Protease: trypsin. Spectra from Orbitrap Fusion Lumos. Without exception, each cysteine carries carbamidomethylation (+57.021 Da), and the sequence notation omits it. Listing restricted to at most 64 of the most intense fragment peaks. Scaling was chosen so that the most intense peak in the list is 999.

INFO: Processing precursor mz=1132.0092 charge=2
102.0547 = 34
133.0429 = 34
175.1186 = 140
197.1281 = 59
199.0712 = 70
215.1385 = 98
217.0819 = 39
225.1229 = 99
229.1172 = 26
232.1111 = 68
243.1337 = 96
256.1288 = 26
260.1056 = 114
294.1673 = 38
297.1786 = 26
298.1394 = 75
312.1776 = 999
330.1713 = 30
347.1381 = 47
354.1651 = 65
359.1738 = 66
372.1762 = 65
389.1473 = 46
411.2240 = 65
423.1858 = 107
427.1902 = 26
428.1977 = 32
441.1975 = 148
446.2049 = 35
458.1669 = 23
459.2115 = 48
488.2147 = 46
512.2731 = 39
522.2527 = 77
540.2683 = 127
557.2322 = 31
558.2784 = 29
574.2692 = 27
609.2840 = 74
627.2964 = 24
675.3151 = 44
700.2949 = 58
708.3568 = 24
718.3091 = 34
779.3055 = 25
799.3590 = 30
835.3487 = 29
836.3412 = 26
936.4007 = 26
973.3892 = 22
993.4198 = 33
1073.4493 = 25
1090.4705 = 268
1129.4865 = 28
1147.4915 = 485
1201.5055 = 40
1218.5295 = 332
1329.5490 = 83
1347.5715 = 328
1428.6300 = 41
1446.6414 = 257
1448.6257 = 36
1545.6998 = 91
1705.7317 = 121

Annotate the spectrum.
  312.1776 y2
  1147.4915 y10
  1218.5295 y11
  1347.5715 y12
  1090.4705 y9
  1446.6414 y13
  441.1975 b4-H2O
  175.1186 y1
  540.2683 b5-H2O
  1705.7317 y15
  260.1056 internal VC
  225.1229 b2-H2O
  215.1385 a2
  243.1337 b2
  1545.6998 y14
  199.0712 internal ES-H2O
  232.1111 internal VC-CO
  359.1738 internal VCV
  354.1651 b3-H2O
  372.1762 b3
  700.2949 b6-H2O
  459.2115 b4
  347.1381 internal SVC
  488.2147 internal CVVE
  675.3151 y5
  1428.6300 y13-H2O
  1201.5055 y11-NH3
  217.0819 internal ES
  294.1673 y2-H2O
  446.2049 internal SVCV
  102.0547 a1
  133.0429 imm C(cam)
  718.3091 b6
  993.4198 y8
  799.3590 b7-H2O
  558.2784 b5
  835.3487 y6
  1129.4865 y10-H2O
  574.2692 y4
  936.4007 y7
  229.1172 internal VE
  256.1288 internal PGT
  1073.4493 y9-NH3

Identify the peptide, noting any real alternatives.
ELESVCVVEAGPGTCTFDHR, 99%

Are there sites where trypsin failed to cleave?
Zero.

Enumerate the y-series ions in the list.
y1, y2, y4, y5, y6, y7, y8, y9, y10, y11, y12, y13, y14 and y15.

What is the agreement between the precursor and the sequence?
We calculate m/z 1132.0095, so the error is -0.3 ppm.